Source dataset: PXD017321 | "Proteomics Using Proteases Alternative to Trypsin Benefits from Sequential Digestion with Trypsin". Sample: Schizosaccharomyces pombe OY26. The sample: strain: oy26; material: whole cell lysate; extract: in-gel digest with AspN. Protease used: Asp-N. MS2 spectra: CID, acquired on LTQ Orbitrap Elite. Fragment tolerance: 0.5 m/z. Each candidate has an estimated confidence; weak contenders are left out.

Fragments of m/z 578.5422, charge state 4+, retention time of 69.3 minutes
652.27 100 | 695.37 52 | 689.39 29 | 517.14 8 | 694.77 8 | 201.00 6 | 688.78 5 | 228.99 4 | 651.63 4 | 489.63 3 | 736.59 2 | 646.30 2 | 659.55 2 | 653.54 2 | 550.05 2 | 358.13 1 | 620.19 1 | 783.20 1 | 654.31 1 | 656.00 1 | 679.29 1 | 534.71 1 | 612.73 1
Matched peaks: 652.27: y17+++, 695.37: y18+++ +E, 228.99: b2 +DL, 201.00: a2, 689.39: y18-H2O+++ or y18-NH3+++
Call: DLEPFEASKEAAHEFKLRHG (prob. 0.60)
Neutral mass: 2310.140 Da